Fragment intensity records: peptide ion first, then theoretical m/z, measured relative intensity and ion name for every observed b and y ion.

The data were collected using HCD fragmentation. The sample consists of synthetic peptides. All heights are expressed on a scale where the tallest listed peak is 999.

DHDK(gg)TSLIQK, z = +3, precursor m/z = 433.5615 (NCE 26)
    [147.113]=320 "y1"
    [194.631]=40 "y3++"
    [251.173]=70 "y4++"
    [253.093]=410 "b2"
    [275.171]=330 "y2"
    [294.689]=100 "y5++"
    [305.633]=130 "b4++"
    [356.156]=230 "b5++"
    [368.120]=180 "b3"
    [388.255]=859 "y3"
    [399.672]=80 "b6++"
    [456.215]=90 "b7++"
    [501.340]=679 "y4"
    [512.757]=50 "b8++"
    [523.796]=60 "y8++"
    [588.372]=999 "y5"
    [610.258]=70 "b4"
    [689.419]=240 "y6"
    [711.306]=100 "b5"
    [798.338]=90 "b6"
    [911.422]=140 "b7"

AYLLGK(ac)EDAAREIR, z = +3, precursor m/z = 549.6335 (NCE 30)
    [175.119]=40 "y1"
    [235.108]=280 "b2"
    [288.203]=80 "y2"
    [348.192]=130 "b3"
    [358.214]=80 "y6++"
    [415.728]=30 "y7++"
    [480.249]=10 "y8++"
    [565.302]=50 "y9++"
    [593.812]=999 "y10++"
    [650.354]=979 "y11++"
    [706.896]=809 "y12++"
    [715.421]=10 "y6"
    [788.428]=30 "y13++"

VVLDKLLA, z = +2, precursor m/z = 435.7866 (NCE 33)
    [199.144]=999 "b2"
    [203.139]=70 "y2"
    [312.228]=40 "b3"
    [316.223]=60 "y3"
    [336.718]=30 "y6++"
    [427.255]=60 "b4"
    [444.318]=240 "y4"
    [559.345]=390 "y5"
    [668.434]=180 "b6"
    [672.429]=749 "y6"
    [771.497]=140 "y7"
    [781.518]=30 "b7"

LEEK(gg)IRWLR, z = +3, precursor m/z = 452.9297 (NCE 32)
    [175.119]=140 "y1"
    [243.134]=70 "b2"
    [288.203]=10 "y2"
    [315.695]=20 "y4++"
    [372.237]=30 "y5++"
    [474.282]=30 "y3"
    [493.306]=100 "y6++"
    [557.828]=689 "y7++"
    [622.349]=999 "y8++"
    [1069.579]=20 "b7"

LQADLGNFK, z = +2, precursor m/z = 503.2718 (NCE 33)
    [147.113]=130 "y1"
    [242.150]=420 "b2"
    [294.181]=200 "y2"
    [313.187]=50 "b3"
    [408.224]=110 "y3"
    [428.214]=20 "b4"
    [465.246]=380 "y4"
    [578.330]=470 "y5"
    [693.357]=240 "y6"
    [764.394]=999 "y7"
    [892.452]=120 "y8"